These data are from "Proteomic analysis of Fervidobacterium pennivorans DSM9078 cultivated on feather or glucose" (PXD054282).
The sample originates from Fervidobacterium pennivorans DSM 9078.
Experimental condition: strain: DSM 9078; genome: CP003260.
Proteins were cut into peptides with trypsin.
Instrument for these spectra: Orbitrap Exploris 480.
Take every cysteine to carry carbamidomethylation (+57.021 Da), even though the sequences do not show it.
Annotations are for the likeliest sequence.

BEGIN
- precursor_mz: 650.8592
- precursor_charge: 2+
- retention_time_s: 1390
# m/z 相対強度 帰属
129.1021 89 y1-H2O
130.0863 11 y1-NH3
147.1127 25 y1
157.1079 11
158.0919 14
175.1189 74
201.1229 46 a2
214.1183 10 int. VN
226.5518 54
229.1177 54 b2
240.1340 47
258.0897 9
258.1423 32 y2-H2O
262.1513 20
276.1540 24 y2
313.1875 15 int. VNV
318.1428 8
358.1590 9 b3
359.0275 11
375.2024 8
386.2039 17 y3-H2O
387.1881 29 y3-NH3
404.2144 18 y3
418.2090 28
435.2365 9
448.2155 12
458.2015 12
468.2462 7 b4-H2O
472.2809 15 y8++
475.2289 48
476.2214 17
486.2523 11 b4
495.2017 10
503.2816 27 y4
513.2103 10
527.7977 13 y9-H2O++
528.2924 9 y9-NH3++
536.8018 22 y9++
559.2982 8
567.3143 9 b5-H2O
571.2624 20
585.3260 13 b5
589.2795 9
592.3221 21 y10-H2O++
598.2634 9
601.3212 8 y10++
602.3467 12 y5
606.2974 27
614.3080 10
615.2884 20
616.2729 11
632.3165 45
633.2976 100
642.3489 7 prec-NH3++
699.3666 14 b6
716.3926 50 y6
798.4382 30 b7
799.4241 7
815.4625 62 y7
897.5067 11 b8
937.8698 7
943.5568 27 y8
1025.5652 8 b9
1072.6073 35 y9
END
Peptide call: VEEKVNVVQEK [secure]
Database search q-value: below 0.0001
Protein's organism: Fervidobacterium pennivorans
Precursor neutral mass: 1299.704 Da